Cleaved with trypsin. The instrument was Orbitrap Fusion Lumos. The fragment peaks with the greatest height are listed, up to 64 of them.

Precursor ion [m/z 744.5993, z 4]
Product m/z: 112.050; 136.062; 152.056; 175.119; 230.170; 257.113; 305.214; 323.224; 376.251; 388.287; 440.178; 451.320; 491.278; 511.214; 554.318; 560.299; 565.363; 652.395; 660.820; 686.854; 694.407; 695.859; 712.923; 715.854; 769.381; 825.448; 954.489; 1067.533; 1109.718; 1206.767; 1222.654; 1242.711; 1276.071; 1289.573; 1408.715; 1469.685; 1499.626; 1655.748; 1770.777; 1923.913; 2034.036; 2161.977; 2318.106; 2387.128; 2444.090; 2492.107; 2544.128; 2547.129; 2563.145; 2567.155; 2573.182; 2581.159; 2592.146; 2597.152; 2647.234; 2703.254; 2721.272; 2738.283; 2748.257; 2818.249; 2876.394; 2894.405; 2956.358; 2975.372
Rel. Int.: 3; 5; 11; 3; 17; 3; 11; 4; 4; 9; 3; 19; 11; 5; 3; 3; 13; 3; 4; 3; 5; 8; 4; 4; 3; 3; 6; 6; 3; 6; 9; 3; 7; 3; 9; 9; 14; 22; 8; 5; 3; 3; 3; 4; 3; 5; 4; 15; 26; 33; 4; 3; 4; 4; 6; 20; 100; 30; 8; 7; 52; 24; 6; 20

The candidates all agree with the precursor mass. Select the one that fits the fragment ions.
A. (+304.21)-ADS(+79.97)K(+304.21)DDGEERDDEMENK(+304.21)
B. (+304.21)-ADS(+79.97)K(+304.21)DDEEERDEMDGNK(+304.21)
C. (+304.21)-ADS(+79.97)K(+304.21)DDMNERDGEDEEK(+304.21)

A, i.e. (+304.21)-ADS(+79.97)K(+304.21)DDGEERDDEMENK(+304.21). Matched b and y ions by option: 12 for A, 8 for B and 7 for C.

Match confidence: confident, 99%
Peak annotations: 305.214 whole tag; 376.251 b(1); 451.320 y(1); 491.278 b(2); 554.318 b(5)-98(2+); 560.299 b(3)-98; 565.363 y(2); 660.820 b(6)(2+); 694.407 y(3); 769.381 b(9)-98(2+); 825.448 y(4); 954.489 y(5); 1222.654 b(6)-98; 1408.715 b(8)-98; 1469.685 y(9); 1655.748 y(11); 1770.777 y(12); 1923.913 b(12)-98; 2318.106 y(14); 2387.128 y(15)-98; 2975.372 precursor